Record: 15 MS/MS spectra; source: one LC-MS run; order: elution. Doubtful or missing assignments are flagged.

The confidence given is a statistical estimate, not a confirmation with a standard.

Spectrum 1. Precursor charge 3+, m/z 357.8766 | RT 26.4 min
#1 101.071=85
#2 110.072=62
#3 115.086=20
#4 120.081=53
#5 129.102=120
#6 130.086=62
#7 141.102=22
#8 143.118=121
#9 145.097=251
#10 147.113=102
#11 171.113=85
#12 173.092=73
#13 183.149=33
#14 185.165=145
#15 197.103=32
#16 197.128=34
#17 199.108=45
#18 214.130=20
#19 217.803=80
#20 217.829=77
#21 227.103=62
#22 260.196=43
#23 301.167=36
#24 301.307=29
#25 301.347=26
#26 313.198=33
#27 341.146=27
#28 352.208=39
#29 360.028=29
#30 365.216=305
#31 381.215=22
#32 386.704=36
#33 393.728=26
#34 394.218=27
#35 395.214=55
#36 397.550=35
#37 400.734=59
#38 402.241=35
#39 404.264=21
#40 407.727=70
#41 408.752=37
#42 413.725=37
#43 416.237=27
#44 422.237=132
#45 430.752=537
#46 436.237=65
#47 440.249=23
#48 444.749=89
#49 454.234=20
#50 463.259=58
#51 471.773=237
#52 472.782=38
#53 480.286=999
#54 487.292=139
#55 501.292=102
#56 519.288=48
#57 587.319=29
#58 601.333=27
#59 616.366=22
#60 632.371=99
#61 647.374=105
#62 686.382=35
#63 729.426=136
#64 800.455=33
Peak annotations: y1 +K 147.113; y3 +RT 404.264; y4 +D 519.288; y5 +L 632.371; y6 +P 729.426; y6++ 365.216; y7 +A 800.455; y7++ 400.734; b2 +TA 173.092; b5 +VAP 440.249; b9++ 463.259; y1-H2O 129.102; y1-NH3 130.086; b5-H2O 422.237; a2 145.097
Best candidate: TAVAPLDRTK
Est. probability: 0.99
Next best: none
Formula: C46H82N14O15
Protein: Mitochondrial coenzyme A transporter SLC25A42 (Slc25a42, Q8R0Y8)

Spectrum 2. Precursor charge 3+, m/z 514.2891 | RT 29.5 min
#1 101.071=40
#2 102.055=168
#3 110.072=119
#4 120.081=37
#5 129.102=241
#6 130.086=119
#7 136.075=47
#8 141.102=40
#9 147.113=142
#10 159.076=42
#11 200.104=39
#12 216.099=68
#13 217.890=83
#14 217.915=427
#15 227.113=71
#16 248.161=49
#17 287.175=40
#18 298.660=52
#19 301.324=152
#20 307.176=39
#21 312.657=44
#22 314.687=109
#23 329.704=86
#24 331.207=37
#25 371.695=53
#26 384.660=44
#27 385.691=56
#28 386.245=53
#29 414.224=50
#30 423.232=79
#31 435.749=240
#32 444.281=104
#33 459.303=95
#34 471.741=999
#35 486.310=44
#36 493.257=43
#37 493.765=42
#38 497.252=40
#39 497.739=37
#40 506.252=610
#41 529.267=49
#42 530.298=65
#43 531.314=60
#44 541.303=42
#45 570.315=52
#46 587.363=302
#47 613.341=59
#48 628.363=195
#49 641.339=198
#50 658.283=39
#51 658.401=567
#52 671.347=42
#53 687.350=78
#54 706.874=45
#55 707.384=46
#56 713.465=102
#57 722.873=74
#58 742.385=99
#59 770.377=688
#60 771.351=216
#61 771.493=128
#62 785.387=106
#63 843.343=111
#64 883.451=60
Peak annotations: y1 +K 147.113; y4 +VRG 459.303; y5 +Q 587.363; y6 +A 658.401; y6++ 329.704; y7 +I 771.493; y7++ 386.245; b6 641.339; b7 +E 770.377; b7++ 385.691; b8 +I 883.451; y1-H2O 129.102; y1-NH3 130.086; y11-NH3++ 570.315; b6-NH3++ 312.657; a6 613.341; a7 742.385; immonium Q 101.071; immonium E 102.055
Best candidate: LDRANAEIAQVRGK
Est. probability: 0.90
Next best: none
Formula: C64H113N23O21
Protein: Transforming acidic coiled-coil-containing protein 2 (Tacc2, Q9JJG0)

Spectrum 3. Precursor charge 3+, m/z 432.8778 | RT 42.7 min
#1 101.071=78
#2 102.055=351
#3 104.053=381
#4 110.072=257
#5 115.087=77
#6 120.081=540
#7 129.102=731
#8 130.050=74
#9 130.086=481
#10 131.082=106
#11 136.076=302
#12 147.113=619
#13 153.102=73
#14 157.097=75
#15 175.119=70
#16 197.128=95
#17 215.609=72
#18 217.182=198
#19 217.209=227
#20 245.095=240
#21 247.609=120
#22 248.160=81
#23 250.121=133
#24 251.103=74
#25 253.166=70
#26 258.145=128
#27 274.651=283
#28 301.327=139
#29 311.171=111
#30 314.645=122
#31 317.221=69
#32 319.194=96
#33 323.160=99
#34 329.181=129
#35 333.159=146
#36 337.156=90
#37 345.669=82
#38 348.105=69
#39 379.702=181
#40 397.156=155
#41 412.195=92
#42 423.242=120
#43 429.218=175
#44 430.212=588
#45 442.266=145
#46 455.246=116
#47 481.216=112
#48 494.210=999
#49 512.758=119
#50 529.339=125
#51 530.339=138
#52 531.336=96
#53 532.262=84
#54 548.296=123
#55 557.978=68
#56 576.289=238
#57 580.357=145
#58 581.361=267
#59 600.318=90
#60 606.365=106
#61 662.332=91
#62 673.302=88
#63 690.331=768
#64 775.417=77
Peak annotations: y1 +K 147.113; y2 +C 250.121; y3 +M(ox) 397.156; y4 +P 494.210; y4++ 247.609; b4 429.218; b5 +F 576.289; b6 +N 690.331; b6++ 345.669; y1-H2O 129.102; y1-NH3 130.086; y3-CH4SO 333.159; y4-CH4SO 430.212; y4-CH4SO++ 215.609; b4-NH3 412.195; b6-NH3 673.302; b6-NH3++ 337.156; a2 131.082; a5 548.296; a6 662.332; int(PM(ox)) 245.095; int(PM(ox)C) 348.105; int(RNFN) 532.262; immonium M 104.053; immonium F 120.081
Best candidate: SARNFNLPM(ox)CK
Est. probability: 0.99
Next best: none
Formula: C54H89N17O16S2
Protein: Succinyl-CoA:3-ketoacid coenzyme A transferase 1, mitochondrial (Oxct1, Q9D0K2)

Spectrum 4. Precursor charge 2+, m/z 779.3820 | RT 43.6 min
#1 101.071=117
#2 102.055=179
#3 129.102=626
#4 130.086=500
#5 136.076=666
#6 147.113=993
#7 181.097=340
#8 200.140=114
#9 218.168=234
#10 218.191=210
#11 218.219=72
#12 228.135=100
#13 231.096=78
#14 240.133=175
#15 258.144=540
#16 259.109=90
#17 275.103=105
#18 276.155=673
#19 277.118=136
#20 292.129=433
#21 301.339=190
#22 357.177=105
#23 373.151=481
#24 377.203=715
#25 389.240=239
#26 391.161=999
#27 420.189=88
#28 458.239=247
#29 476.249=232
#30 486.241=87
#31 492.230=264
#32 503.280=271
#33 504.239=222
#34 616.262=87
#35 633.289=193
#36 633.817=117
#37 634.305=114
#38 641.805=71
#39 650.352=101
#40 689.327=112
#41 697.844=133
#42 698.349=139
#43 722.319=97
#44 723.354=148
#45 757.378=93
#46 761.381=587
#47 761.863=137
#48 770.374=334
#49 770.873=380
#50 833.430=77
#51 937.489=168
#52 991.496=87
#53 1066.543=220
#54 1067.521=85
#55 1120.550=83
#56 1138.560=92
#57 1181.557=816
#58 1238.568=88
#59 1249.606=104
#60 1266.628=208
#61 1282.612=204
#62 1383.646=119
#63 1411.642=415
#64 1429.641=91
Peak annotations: y1 +K 147.113; y2 +E 276.155; y3 +T 377.203; y4 +D 492.230; y6 +TE 722.319; y8 +RL 991.496; y9 +F 1138.560; y10 +Q 1266.628; y10++ 633.817; y11++ +Q 697.844; b2 +YQ 292.129; b3 +Q 420.189; b5 +FR 723.354; b7 +LT 937.489; b8 +E 1066.543; b9 +D 1181.557; b10 +T 1282.612; b10++ 641.805; b11 +E 1411.642; y1-H2O 129.102; y1-NH3 130.086; y2-H2O 258.144; y9-H2O 1120.550; y10-NH3 1249.606; y11-NH3++ 689.327; b2-NH3 275.103; b10-NH3++ 633.289; a11 1383.646; precursor-H2O++ 770.374; precursor-NH3++ 770.873; int(TE) 231.096; immonium Q 101.071; immonium E 102.055; immonium Y 136.076; y11++ isotope 698.349
Best candidate: YQQFRLTEDTEK
Est. probability: 0.99
Next best: none
Formula: C68H104N18O24
Protein: Ankyrin-2 (Ank2, Q8C8R3)

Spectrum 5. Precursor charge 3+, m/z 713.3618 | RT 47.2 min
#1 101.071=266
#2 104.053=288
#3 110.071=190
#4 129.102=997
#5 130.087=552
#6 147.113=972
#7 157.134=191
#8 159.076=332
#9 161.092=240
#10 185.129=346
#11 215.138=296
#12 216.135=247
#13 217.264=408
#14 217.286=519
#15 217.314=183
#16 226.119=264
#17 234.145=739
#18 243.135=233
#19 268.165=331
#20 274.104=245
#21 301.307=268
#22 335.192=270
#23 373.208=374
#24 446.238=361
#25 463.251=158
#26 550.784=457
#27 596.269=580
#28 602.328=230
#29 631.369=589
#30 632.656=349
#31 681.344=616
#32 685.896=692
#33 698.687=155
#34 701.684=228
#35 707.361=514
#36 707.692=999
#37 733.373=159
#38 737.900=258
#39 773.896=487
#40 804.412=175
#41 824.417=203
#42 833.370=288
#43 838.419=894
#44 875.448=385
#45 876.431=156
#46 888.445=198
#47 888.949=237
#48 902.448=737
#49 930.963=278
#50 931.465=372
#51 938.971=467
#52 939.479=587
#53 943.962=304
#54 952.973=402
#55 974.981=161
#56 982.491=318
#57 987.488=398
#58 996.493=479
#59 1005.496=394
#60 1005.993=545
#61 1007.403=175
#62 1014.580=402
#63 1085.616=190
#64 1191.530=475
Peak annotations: y1 +K 147.113; y2 +S 234.145; y3 +T 335.192; y4 +Q 463.251; y12++ 737.900; y15+++ +EYE 632.656; b2 +LE 243.135; b12++ 773.896; b13++ +E 838.419; b14++ +Q 902.448; b15++ +T 952.973; b16++ +S 996.493; y1-H2O 129.102; y1-NH3 130.087; y2-H2O 216.135; y14-NH3++ 875.448; y15-H2O++ 939.479; b15-H2O++ 943.962; b16-H2O++ 987.488; a2 215.138; precursor-H2O+++ 707.361; precursor-NH3+++ 707.692; immonium Q 101.071
Best candidate: LEEYERRLLSQEEQTSK
Est. probability: 0.90
Next best: none
Formula: C90H148N26O34
Protein: Ras/Rap GTPase-activating protein SynGAP (Syngap1, F6SEU4)

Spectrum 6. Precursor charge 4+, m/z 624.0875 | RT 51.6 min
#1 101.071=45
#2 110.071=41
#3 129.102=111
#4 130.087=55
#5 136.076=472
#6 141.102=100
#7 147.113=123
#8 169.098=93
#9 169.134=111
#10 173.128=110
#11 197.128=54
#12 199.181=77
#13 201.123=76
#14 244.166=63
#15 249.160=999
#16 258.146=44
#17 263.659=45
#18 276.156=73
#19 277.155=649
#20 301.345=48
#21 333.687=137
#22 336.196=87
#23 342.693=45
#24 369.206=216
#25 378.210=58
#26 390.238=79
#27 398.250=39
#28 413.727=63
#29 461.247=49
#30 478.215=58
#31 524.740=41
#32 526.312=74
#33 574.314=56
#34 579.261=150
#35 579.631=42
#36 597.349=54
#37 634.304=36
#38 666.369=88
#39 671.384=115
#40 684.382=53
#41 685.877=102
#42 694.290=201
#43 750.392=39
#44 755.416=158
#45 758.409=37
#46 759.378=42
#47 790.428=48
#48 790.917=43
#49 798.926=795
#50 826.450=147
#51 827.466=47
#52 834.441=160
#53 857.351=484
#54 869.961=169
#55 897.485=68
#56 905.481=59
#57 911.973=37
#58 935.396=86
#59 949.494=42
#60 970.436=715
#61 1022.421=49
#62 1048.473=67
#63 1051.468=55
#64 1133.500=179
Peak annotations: y4 461.247; y6 +PL 671.384; y6++ 336.196; y7 +S 758.409; y14++ 685.877; y15++ +E 750.392; y16++ +P 798.926; y17++ +A 834.441; y18++ +A 869.961; y19++ +A 905.481; b4 398.250; b5 +Q 526.312; b5++ 263.659; b6 +A 597.349; b7 +S 684.382; b7++ 342.693; b8 +A 755.416; b8++ 378.210; b9 +A 826.450; b9++ 413.727; b10 +A 897.485; b20++ 911.973; b7-H2O 666.369; b7-H2O++ 333.687; b8-H2O++ 369.206; int(SGL) 258.146; immonium Q 101.071
Best candidate: RAGLQASAAAPEARSGLGASPLQSAR
Est. probability: 0.90
Next best: none
Formula: C103H177N37O35
Protein: AMP deaminase 2 (Ampd2, Q9DBT5)
Probable co-eluting peptide: IYLYDTSDEK (2+), giving y1 147.113; y2 276.156; b2 277.155; b3 390.238; y4 478.215; y5 579.261; y6 694.290; y7 857.351; y8 970.436; y9 1133.500

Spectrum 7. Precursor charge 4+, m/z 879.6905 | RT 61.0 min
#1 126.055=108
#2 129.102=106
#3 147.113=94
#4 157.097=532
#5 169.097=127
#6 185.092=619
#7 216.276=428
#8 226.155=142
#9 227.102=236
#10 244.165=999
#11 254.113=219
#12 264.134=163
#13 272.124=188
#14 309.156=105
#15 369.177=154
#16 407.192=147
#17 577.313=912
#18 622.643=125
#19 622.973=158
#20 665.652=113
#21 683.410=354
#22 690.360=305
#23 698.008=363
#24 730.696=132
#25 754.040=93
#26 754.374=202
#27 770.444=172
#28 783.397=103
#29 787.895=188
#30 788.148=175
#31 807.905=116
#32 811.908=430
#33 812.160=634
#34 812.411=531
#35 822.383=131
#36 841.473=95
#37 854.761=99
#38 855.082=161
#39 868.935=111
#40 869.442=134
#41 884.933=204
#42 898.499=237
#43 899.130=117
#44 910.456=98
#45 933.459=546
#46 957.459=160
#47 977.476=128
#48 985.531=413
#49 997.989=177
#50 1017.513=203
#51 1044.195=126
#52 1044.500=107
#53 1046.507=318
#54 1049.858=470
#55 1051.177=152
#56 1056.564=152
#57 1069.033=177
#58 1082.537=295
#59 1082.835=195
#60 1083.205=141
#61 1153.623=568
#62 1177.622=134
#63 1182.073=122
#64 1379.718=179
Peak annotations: y1 +K 147.113; y2 +P 244.165; y7 683.410; y8 +S 770.444; y9 +A 841.473; y10 +G 898.499; y11 +S 985.531; y12 +A 1056.564; y13 +P 1153.623; y13++ 577.313; y15 +PE 1379.718; y15++ 690.360; y31+++ 1017.513; y32+++ +P 1049.858; y33++++ +P 811.908; b2 +SP 185.092; b3 +S 272.124; b4 +P 369.177; b23++ 1182.073; b30+++ 977.476; y1-H2O 129.102; y2-H2O 226.155; b3-H2O 254.113; a2 157.097; int(PA) 169.097; int(PE) 227.102; int(PPPD) 407.192; y33++++ isotope 812.160; y33++++ 2nd isotope 812.411
Best candidate: SPSPPPDGSPAATPEIRVNHEPEPASGASPGATIPK
Est. probability: 0.90
Next best: none
Formula: C152H239N43O53
Protein: Myc box-dependent-interacting protein 1 (Bin1, O08539)

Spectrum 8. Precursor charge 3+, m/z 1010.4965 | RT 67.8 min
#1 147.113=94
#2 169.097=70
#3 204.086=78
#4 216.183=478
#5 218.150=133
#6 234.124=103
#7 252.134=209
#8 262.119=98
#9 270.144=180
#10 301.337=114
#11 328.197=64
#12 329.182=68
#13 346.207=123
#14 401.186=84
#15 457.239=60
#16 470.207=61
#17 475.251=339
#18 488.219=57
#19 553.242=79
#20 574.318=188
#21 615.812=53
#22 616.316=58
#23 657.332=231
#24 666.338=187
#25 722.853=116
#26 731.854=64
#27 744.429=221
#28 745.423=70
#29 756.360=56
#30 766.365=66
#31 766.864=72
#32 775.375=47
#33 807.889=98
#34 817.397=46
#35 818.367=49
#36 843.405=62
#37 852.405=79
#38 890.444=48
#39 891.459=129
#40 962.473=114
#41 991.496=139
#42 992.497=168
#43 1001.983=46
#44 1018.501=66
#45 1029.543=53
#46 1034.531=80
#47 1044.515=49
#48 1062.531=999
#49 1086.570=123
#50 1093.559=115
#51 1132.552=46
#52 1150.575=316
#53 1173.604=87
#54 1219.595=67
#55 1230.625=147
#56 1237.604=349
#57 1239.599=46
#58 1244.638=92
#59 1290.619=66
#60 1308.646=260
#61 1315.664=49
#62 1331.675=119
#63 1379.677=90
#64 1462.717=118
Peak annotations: y1 +K 147.113; y2 +A 218.150; y3 +Q 346.207; y4 +E 475.251; y5 +V 574.318; y7 +GL 744.429; y8 +M(ox) 891.459; y9 +T 992.497; y10 +T 1093.559; y11 +G 1150.575; y12 +S 1237.604; y13 +A 1308.646; y14 +A 1379.677; b2 +NF 262.119; b8 890.444; b9 +T 991.496; b10 +A 1062.531; b12 +PA 1230.625; b12++ 615.812; b13 +T 1331.675; b13++ 666.338; b14 +M 1462.717; b14++ 731.854; b15++ +S 775.375; y3-H2O 328.197; y3-NH3 329.182; y4-H2O 457.239; y11-H2O 1132.552; y12-CH4SO 1173.604; y12-H2O 1219.595; y13-H2O 1290.619; b5-NH3 488.219; b10-H2O 1044.515; b13-H2O++ 657.332; b14-H2O++ 722.853; b15-H2O++ 766.365; b15-NH3++ 766.864; b16-NH3++ 817.397; b17-H2O++ 852.405; a2 234.124; a10 1034.531; int(AP) 169.097; int(TAP-H2O) 252.134; int(TAP) 270.144; int(PATM) 401.186; b12++ isotope 616.316
Best candidate: NFSVGRQTTAPATMSTAASGTTM(ox)GLVEQAK
Est. probability: 0.99
Next best: none
Formula: C125H209N37O46S2
Protein: Calcium/calmodulin-dependent protein kinase type II subunit beta (Camk2b, P28652)

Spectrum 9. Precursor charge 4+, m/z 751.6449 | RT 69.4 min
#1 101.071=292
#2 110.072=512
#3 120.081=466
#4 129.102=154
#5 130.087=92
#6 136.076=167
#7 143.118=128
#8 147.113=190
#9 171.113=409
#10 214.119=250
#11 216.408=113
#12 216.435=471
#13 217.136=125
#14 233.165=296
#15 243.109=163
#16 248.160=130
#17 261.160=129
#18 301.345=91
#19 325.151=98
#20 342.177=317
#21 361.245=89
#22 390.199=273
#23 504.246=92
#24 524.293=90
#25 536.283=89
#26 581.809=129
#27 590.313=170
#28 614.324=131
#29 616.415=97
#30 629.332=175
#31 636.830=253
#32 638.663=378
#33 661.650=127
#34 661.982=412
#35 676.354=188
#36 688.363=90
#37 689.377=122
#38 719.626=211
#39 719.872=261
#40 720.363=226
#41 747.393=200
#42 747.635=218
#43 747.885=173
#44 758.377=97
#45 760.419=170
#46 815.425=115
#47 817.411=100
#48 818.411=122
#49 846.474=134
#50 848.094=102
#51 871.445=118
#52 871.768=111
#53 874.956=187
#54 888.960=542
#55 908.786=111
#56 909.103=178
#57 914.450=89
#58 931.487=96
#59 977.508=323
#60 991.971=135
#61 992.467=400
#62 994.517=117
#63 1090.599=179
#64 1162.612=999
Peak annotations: y1 +K 147.113; y5 616.415; y7 +DD 846.474; y8 +M 977.508; y9 +L 1090.599; y10++ +H 614.324; b9++ 524.293; b17++ 815.425; b18++ +F 888.960; b19+++ +H 638.663; b20+++ +L 676.354; b22+++ +MD 758.377; y1-H2O 129.102; y1-NH3 130.087; precursor-NH3++++ 747.393; immonium H 110.072; immonium F 120.081; immonium Y 136.076
Best candidate: RNVSVTAYRPLGGSGGGFHLMDDTVIRK
Est. probability: 0.90
Next best: none
Formula: C130H211N41O39S

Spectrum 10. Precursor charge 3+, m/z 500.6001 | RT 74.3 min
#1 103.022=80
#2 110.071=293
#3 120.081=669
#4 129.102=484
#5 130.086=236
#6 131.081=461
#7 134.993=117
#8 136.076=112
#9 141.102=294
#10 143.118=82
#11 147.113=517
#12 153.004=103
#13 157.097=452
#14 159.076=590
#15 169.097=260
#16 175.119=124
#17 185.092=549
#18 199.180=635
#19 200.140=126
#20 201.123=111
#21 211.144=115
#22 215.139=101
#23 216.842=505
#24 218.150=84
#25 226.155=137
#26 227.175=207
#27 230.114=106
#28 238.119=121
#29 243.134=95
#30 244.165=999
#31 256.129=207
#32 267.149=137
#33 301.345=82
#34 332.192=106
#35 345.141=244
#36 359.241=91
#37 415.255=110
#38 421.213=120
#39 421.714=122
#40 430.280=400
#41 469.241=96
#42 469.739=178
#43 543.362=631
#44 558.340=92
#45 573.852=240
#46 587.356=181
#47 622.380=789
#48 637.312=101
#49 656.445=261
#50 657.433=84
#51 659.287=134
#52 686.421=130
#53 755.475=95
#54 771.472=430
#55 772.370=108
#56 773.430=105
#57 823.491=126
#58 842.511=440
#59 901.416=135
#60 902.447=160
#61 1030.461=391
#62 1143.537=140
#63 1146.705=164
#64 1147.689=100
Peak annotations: y1 +K 147.113; y2 +P 244.165; y8 902.447; y11++ +EEI 637.312; b2 +LL 227.175; y1-H2O 129.102; y1-NH3 130.086; y2-H2O 226.155; a2 199.180
Best candidate: LLEEICNLGRDPK
Est. probability: 0.90
Next best: none
Formula: C64H110N18O21S
Protein: E3 ubiquitin-protein ligase HUWE1 (Huwe1, Q7TMY8)
Probable co-eluting peptide: SAADIIALAR (2+), giving b2 159.076; y1 175.119; b3 230.114; b4 345.141; y3 359.241; y5 543.362; y6 656.445; y7 771.472; y8 842.511

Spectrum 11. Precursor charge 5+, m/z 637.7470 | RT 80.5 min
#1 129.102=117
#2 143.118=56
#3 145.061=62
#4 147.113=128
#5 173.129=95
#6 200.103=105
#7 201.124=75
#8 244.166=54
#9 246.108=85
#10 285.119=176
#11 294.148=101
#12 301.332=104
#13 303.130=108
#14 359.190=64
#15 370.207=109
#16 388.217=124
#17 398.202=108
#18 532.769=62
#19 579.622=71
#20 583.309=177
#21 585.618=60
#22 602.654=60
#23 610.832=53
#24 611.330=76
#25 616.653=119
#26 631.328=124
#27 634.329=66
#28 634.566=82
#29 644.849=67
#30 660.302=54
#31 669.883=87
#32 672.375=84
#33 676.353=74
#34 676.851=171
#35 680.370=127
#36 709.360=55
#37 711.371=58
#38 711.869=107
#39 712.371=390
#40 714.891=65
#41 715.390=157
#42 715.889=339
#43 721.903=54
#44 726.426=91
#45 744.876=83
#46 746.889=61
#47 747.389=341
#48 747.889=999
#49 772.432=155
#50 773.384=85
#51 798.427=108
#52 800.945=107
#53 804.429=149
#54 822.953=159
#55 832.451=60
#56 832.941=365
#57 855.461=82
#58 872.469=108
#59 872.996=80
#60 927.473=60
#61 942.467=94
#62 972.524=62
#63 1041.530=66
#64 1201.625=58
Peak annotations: y1 +K 147.113; y12++ 672.375; y13++ +V 721.903; y14++ +T 772.432; y15++ +T 822.953; b8 972.524; y1-H2O 129.102; b6-NH3 711.371; b13-H2O++ 712.371
Best candidate: IELDRTIMPDGTVVTTVTTVQSRPRVDGK
Est. probability: 0.60
Next best: none
Probable co-eluting peptide: GRIAVGSDADVVIWDPDK (3+), giving y3 359.190; y5 660.302; y6 773.384; b10 942.467; b11 1041.530

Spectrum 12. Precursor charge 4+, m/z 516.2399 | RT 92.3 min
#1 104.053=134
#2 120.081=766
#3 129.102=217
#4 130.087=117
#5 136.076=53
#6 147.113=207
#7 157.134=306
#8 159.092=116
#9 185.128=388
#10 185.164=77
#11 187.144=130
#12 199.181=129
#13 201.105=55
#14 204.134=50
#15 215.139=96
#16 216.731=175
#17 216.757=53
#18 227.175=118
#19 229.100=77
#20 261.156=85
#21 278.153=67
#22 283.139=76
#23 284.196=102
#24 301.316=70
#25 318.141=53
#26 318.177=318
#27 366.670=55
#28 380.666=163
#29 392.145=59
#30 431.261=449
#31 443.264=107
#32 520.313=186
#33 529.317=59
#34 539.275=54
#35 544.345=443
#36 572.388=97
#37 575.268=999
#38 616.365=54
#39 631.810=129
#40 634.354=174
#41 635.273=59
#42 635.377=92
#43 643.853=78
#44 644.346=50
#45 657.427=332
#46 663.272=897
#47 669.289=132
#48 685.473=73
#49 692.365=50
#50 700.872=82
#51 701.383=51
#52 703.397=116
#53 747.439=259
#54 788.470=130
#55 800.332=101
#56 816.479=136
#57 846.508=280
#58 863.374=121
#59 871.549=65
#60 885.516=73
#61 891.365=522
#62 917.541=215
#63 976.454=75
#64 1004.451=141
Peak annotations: y1 +K 147.113; y2 +M 278.153; y5 +DEF 669.289; y6 +M 800.332; b9++ 575.268; b10++ +L 631.810; y1-H2O 129.102; y1-NH3 130.087; int(DEF) 392.145; immonium M 104.053; immonium F 120.081; immonium Y 136.076
Best candidate: RDRSQLYDDLMDEFMK
Est. probability: 0.90
Next best: none
Formula: C87H136N24O30S2
Protein: NAD-dependent malic enzyme, mitochondrial (Me2, Q99KE1)

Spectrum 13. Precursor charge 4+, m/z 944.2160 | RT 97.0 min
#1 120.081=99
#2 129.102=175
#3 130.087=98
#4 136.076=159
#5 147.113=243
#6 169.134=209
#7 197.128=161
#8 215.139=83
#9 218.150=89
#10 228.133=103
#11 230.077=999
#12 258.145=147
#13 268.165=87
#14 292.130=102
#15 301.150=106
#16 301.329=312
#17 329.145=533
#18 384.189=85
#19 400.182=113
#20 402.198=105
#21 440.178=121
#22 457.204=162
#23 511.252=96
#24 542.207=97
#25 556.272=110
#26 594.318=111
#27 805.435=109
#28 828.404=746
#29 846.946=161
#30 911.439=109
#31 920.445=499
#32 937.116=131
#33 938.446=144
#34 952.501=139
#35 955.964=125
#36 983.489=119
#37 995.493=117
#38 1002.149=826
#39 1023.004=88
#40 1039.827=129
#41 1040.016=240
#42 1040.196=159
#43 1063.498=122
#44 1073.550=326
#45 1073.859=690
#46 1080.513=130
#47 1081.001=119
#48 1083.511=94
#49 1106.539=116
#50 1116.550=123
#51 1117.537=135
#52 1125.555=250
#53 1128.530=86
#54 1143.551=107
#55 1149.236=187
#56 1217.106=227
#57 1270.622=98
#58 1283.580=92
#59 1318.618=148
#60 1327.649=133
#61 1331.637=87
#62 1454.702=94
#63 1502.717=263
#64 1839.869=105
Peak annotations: y1 +K 147.113; y2 +A 218.150; y16++ 846.946; y19++ +GTD 983.489; y21++ +HE 1116.550; y27++ 1502.717; y27+++ 1002.149; y30+++ +VTL 1106.539; y31+++ +G 1125.555; y32+++ +A 1149.236; b2 +DN 230.077; b3 +V 329.145; b4 +A 400.182; b5 +G 457.204; b6 +V 556.272; y1-H2O 129.102; y1-NH3 130.087; b5-NH3 440.178; a3 301.150; int(PV-CO) 169.134; int(PV) 197.128; int(TL) 215.139; int(VAG) 228.133; int(GVT) 258.145; immonium F 120.081; immonium Y 136.076
Best candidate: DNVAGVTLPVFEHYHEGTDSYELTGLARGGEQLAK
Est. probability: 0.90
Next best: none
Formula: C166H253N45O56
Protein: V-type proton ATPase subunit D (Atp6v1d, P57746)

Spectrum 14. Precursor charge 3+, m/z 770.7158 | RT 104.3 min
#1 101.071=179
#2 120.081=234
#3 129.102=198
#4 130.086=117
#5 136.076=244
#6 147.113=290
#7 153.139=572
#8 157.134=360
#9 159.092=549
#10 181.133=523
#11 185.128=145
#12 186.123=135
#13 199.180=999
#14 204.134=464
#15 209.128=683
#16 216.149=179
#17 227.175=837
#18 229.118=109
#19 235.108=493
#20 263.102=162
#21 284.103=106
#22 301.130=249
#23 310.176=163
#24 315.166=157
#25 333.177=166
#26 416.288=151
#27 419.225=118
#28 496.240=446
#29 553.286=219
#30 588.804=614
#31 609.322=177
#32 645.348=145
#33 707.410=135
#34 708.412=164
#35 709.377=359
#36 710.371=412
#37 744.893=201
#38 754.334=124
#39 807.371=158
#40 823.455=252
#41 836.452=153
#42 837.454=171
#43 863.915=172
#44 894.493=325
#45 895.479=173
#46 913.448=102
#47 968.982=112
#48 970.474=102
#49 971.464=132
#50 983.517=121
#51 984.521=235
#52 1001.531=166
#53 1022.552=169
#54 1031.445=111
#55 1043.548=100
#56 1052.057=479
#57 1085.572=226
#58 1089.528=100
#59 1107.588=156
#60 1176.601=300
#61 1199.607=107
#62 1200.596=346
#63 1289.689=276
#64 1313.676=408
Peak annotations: y1 +K 147.113; y8 971.464; y13++ 807.371; y14++ +I 863.915; y15++ +V 913.448; y16++ +N 970.474; b2 +AI 185.128; y1-H2O 129.102; y1-NH3 130.086; a2 157.134; immonium Y 136.076; immonium W 159.092
Best candidate: AIWNVINWENVTERYTACK
Est. probability: 0.90
Next best: none
Formula: C104H156N28O30S
Protein: Superoxide dismutase [Mn], mitochondrial (Sod2, P09671)
Probable co-eluting peptide: LLLDTFEYQGLVK (2+), giving b2 227.175; y4 416.288; y6 707.410; y7 836.452; y8 983.517

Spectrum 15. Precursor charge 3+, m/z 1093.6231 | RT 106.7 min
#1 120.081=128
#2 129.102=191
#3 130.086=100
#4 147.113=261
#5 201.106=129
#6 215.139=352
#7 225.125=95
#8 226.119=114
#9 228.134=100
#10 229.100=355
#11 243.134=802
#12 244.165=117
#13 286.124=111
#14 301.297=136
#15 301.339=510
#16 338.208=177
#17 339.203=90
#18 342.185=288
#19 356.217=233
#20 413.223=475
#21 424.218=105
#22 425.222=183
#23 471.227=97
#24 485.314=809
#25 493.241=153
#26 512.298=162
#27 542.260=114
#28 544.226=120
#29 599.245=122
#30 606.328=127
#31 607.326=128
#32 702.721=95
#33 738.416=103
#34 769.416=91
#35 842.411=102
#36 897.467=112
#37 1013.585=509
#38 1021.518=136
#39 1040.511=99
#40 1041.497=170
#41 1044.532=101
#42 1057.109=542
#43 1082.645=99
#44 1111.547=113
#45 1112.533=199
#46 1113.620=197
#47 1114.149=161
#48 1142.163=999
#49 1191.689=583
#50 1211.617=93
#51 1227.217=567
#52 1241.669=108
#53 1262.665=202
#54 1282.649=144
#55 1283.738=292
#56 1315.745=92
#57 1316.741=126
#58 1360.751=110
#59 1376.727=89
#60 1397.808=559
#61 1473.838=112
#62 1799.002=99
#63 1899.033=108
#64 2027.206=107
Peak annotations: y1 +K 147.113; y4 +PQL 485.314; y11 1360.751; y12 +L 1473.838; y18++ 1013.585; y19++ +S 1057.109; y21++ +GL 1142.163; y22++ +V 1191.689; y23++ +A 1227.217; y24++ +L 1283.738; y26++ +PM 1397.808; b2 +EL 243.134; b3 +L 356.217; b8 897.467; y1-H2O 129.102; y1-NH3 130.086; b2-H2O 225.125; b3-H2O 338.208; a2 215.139; int(PM-CO) 201.106; int(PQ) 226.119; int(AVG) 228.134; int(PM) 229.100; int(QIP) 339.203; int(PML) 342.185; int(PMLA) 413.223; int(LEPM) 471.227
Best candidate: ELLEPMLAVGLSPALTAVLYDLSRQIPQLK
Est. probability: 0.90
Next best: none
Formula: C150H252N36O43S
Protein: Serine/threonine-protein kinase mTOR (Mtor, Q9JLN9)

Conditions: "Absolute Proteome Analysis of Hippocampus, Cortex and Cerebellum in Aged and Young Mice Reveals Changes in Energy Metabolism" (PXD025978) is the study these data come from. Organism of origin: Mus musculus. Experimental condition: strain: C57BL/10J; extract: SDS lysate, MED FASP LysC and trypsin digest. Digestion: trypsin. Mass spectrometer Q Exactive HF, fragmentation HCD.